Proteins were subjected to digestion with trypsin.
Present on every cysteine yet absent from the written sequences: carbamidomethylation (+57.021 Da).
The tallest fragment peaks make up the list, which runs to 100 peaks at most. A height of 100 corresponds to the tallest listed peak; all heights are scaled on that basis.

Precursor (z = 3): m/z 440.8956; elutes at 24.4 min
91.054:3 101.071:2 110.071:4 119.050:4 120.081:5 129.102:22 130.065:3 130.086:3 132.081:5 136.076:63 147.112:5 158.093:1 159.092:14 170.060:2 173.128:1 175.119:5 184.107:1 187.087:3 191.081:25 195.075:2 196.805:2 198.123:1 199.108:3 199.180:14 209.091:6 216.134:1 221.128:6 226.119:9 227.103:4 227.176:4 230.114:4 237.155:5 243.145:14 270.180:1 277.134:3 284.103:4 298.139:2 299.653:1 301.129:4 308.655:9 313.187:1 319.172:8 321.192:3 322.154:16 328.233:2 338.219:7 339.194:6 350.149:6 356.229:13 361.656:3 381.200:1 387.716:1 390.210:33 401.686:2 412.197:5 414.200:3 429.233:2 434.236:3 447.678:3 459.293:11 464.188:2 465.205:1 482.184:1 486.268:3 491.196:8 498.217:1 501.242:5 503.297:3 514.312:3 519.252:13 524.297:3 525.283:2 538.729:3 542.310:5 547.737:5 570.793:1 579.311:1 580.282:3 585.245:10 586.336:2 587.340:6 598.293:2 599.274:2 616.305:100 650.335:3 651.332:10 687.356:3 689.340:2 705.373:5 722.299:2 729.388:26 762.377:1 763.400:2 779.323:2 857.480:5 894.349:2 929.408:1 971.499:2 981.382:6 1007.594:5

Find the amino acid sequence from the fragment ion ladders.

The precursor ion at m/z 440.8956 carries charge 3+, so its neutral mass is 1319.665 Da.

y series read C-terminus first; origin at water plus a proton (19.018):
y1 175.119: +156.101 = R
y3 319.172: +144.053 = possibly G + S (order not shown)
y4 390.210: +71.038 = A
y5 519.252: +129.042 = E
y6 616.305: +97.053 = P
y7 729.388: +113.083 = L/I
y8 857.480: +128.092 = K
Last y -> MH+ (whole peptide): 463.19 = residues not identified by this step

b ladder, starting at 1.007 for a proton, read from the N-terminus:
b2 350.149: +349.142 = possibly W + Y (order not shown)
b3 464.188: +114.039 = N
b5 705.373: +241.185 = possibly K + L/I (order not shown)

Sequence with mass gaps: [gap 349.142]NKLPEA[gap 144.053]R. Leu and Ile weigh the same, so both are written L.

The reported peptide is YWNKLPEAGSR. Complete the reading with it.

- YW: calculated 349.143, observed 349.142
- GS: calculated 144.053, observed 144.053
Total: 1319.662 Da calculated, 1319.665 Da from the precursor.

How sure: 99%
Assigned peaks: 136.076 -> imm(Y), 158.093 -> y1-NH3, 159.092 -> imm(W), 175.119 -> y1, 199.108 -> int. PE-CO, 209.091 -> int. PE-H2O, 227.103 -> int. PE, 243.145 -> int. NK, 298.139 -> int. PEA, 299.653 -> y6-H2O(2+), 301.129 -> int. WN, 308.655 -> y6(2+), 319.172 -> y3, 322.154 -> a2, 350.149 -> b2, 356.229 -> int. NKL, 390.210 -> y4, 464.188 -> b3, 486.268 -> y9(2+), 501.242 -> y5-H2O, 519.252 -> y5, 542.310 -> int. WNKL, 570.793 -> y10-NH3(2+), 579.311 -> y10(2+), 598.293 -> y6-H2O, 599.274 -> y6-NH3, 616.305 -> y6, 687.356 -> b5-H2O, 705.373 -> b5, 729.388 -> y7, 857.480 -> y8
Probable co-eluting peptide: LLLSDGHSCYR, 3+, precursor 440.88. Ions: 227.176 -> b2, 585.245 -> y4, 722.299 -> y5, 779.323 -> y6, 894.349 -> y7, 981.382 -> y8